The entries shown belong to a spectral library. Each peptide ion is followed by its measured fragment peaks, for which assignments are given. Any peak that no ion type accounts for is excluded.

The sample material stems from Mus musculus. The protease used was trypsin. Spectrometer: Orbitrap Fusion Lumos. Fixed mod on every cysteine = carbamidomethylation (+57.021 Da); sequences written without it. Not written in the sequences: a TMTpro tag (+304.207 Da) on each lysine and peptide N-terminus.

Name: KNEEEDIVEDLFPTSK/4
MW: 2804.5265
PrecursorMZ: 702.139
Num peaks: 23
120.080 147 F immonium
171.112 46 int PT-28
199.107 28 int PT
229.118 23 int DI
305.214 55 tag ion
344.144 34 int VED
451.319 153 y1
538.351 204 y2
639.398 174 y3
736.451 460 y4
883.520 42 y5
980.599 43 b3
1109.642 86 b4
1238.684 70 b5
1335.699 24 b6-18
1353.712 999 b6
1438.798 41 a7
1466.796 494 b7
1565.863 194 b8
1694.907 111 b9
1791.916 45 b10-18
1809.932 704 b10
1923.014 27 b11
Reliability: 99%

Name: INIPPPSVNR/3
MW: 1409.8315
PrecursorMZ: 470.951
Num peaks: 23
167.118 35 int PP-28
175.119 74 y1
185.092 24 int PS
195.112 29 int PP
272.135 45 y2-17
305.214 123 tag ion
388.230 22 y3
390.303 89 a1
418.298 310 b1
475.262 97 y4
504.346 110 a2
532.341 999 b2
554.304 27 y5-18
555.288 56 y5-17
572.314 696 y5
617.430 192 a3
645.425 277 b3
651.356 26 y6-18
652.340 92 y6-17
669.367 809 y6
748.412 28 y7-18
749.393 36 y7-17
766.419 343 y7
Reliability: 99%

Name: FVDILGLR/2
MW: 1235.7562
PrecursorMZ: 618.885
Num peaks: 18
120.081 142 F immonium
158.092 90 y1-17
175.119 310 y1
271.175 62 y2-17
305.214 95 tag ion
328.198 107 y3-17
345.224 67 y3
441.281 66 y4-17
452.282 153 b1
458.308 70 y4
571.392 999 y5
666.377 523 b3
686.419 77 y6
779.461 218 b4
785.486 86 y7
892.544 75 b5
949.565 114 b6
1236.762 999 parent
Reliability: 99%

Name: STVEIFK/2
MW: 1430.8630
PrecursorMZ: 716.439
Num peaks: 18
120.080 209 F immonium
305.214 588 tag ion
364.251 114 a1
392.245 375 b1
451.319 964 y1
475.283 94 b2-18
493.293 283 b2
564.367 202 a3
574.351 77 b3-18
592.361 318 b3
598.387 446 y2
693.409 106 a4
711.472 178 y3
721.404 999 b4
806.493 80 a5
834.487 459 b5
840.513 193 y4
981.555 126 b6
Reliability: 99%